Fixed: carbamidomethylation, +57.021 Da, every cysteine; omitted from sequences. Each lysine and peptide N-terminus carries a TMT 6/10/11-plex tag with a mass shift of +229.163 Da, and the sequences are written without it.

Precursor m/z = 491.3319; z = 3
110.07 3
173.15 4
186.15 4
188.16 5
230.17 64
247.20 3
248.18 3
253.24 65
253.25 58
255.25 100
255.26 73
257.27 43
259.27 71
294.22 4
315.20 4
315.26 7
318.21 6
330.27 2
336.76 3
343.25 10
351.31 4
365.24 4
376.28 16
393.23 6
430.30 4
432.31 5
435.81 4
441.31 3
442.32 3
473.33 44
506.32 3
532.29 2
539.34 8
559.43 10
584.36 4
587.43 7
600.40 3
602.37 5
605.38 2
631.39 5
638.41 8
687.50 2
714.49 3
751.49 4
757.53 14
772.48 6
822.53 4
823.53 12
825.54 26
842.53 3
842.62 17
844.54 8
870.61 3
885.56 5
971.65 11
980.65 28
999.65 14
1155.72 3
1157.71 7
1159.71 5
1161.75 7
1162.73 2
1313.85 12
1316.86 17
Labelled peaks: 230.17 (whole tag), 294.22 (b1^2), 376.28 (y1), 435.81 (b4^2), 473.33 (y2), 559.43 (a1), 584.36 (y3-H2O), 587.43 (b1), 602.37 (y3), 757.53 (b3), 772.48 (y5), 842.62 (a4), 870.61 (b4), 885.56 (y6), 999.65 (b5)
First choice: KLGLEPK
Confidence: high, 98%
Lower-ranked matches: -
Mods: only the fixed ones
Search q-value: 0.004
Protein: 3-hydroxyisobutyrate dehydrogenase (MGAL_10B085375, A0A8B6EHW7)
Protein positions: 236-242
Observed mass: 1470.974 Da
Order not shown by the fragments: none

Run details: The sample was sourced from Mytilus galloprovincialis. Conditions of this sample: material: oocytes; multiplexed conditions: seawater control, DMSO 1.5 M, ethylene glycol 1.5 M, each cryoprotectant with flash freezing or monitored slow freezing; fraction: 7. Proteins were subjected to digestion with trypsin. Instrument = LTQ Orbitrap Elite.